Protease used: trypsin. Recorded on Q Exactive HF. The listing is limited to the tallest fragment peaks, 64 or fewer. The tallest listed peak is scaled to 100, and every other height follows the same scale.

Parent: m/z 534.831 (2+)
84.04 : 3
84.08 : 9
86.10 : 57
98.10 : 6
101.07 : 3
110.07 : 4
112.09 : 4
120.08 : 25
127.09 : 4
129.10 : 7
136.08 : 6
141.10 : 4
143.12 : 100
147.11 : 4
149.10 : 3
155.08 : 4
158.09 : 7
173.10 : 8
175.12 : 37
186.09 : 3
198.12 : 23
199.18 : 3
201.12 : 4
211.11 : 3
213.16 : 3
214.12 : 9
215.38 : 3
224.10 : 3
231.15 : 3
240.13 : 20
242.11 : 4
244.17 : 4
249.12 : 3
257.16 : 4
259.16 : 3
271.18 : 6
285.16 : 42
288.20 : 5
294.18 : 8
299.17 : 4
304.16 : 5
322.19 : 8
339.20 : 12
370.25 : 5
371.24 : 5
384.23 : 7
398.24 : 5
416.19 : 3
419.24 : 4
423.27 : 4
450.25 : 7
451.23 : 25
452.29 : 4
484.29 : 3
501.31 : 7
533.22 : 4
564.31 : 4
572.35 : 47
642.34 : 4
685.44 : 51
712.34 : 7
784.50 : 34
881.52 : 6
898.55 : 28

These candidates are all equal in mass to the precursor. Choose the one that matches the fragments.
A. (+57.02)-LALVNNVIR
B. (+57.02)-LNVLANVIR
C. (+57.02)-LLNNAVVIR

Which one? B, (+57.02)-LNVLANVIR.

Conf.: 90%
Assigned peaks: imm(L/I) = 86.10, imm(R-NH3) = 112.09, a1 = 143.12, y1-NH3 = 158.09, y1 = 175.12, int. AN = 186.09, int. VL = 213.16, int. NV = 214.12, a2 = 257.16, y2-NH3 = 271.18, b2 = 285.16, y2 = 288.20, int. LAN = 299.17, y3-NH3 = 370.25, b3 = 384.23, y4-NH3 = 484.29, y4 = 501.31, y5 = 572.35, y6 = 685.44, y7 = 784.50, y8-NH3 = 881.52, y8 = 898.55